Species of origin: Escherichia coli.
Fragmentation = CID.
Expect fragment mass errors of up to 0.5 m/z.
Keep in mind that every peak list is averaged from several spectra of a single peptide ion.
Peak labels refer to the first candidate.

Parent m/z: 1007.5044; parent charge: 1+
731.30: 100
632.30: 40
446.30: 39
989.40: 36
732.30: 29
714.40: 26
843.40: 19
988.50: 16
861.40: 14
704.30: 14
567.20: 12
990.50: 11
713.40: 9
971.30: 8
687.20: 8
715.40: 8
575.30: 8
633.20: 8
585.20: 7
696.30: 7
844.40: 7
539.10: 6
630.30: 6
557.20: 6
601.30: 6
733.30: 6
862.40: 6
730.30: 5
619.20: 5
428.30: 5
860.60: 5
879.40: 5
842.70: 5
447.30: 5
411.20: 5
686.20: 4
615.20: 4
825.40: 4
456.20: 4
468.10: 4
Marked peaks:
* 446.30 = y4
* 447.30 = y4 isotope
* 575.30 = y5
* 632.30 = y6
* 633.20 = y6 isotope
* 704.30 = a7
* 713.40 = y7-H2O
* 714.40 = b7-H2O or y7-NH3
* 731.30 = y7
* 843.40 = b8-H2O
* 844.40 = b8-H2O isotope
* 861.40 = b8
* 862.40 = b8 isotope
* 989.40 = parent-H2O
Proposed peptide: FEVGEGIEK (prob. 99%)
Elemental formula: C45H70N10O16 | Cleavages seen: 5 of 8 | Protein: Elongation factor Ts (tsf, P0A6P1) | Position in protein: 259-267 | Protein's organism: Escherichia coli | Residues whose order the peaks leave open: F1-E2, G6-E8